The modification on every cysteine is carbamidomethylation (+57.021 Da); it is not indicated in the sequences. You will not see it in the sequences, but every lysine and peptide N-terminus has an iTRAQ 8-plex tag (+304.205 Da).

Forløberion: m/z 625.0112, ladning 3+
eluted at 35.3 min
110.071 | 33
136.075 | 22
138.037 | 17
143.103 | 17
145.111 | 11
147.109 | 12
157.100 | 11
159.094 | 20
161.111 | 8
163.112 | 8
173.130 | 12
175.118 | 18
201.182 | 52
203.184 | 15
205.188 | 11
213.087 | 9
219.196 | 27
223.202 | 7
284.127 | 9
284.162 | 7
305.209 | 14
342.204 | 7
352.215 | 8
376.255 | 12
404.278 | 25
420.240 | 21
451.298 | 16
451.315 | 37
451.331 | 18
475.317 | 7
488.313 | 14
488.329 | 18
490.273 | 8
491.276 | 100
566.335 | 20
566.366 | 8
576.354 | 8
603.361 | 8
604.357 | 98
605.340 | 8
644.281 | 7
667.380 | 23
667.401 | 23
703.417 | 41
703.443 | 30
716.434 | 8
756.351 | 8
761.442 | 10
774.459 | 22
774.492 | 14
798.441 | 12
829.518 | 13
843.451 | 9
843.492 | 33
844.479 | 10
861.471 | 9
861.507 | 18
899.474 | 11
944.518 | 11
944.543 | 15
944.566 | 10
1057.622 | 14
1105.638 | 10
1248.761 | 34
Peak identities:
| m/z | ion |
|---|---|
| 491.276 | b2 |
| 604.357 | b3 |
| 703.417 | b4 |
| 451.315 | y1 |
| 843.492 | b6-H2O |
| 667.401 | y3 |
| 774.459 | b5 |
| 566.335 | y2 |
| 861.507 | b6 |
| 305.209 | cleaved tag |
| 1057.622 | b8-H2O |
| 376.255 | b1 |
| 798.441 | y4 |
| 899.474 | y5 |
| 576.354 | a3 |
Possible sequences:
1. ADLVASLTMTDK [0.99]
Modifications: only the fixed ones
Molecular formula: C67[13C]14H141N19[15N]2O26S
Monoisotopic mass: 1872.0488 Da
Mass error: -19.7 ppm
Matched intensity: 39%
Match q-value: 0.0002
From protein: Mitochondrial outer membrane protein porin (Ahy_A10g047731, A0A445B3G3)
Precursor neutral mass: 1872.012 Da

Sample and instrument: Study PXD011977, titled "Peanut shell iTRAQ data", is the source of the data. Material from Arachis hypogaea was analysed. The sample: run type: fraction series; material: shell; extract: high-pH reversed-phase peptide fraction; itraq channels: mixed treatment conditions. Enzymatic digestion was performed using trypsin. Acquisition was done on TripleTOF 5600.